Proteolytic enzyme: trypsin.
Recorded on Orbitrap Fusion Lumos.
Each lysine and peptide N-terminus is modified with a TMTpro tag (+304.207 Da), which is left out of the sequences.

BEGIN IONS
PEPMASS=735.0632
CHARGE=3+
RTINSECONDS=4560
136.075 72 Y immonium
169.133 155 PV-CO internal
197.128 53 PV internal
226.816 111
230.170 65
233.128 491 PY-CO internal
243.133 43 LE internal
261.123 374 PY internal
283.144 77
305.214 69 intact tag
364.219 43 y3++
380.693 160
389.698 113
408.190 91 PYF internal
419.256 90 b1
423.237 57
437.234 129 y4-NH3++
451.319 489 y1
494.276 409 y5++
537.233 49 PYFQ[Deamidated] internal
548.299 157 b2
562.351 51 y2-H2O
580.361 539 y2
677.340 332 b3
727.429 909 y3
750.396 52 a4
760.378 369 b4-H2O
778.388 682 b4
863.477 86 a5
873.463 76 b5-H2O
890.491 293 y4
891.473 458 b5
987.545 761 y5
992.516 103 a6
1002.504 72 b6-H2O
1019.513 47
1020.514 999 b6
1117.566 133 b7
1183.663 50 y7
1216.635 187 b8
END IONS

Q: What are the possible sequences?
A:
  NEETLEPVPYFQ[Deamidated]K - confident

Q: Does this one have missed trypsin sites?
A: Missed cleavages: none.

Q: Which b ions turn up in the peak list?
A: b1, b2, b3, b4, b5, b6, b7 and b8.

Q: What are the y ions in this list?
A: y1, y2, y3, y4, y5 and y7.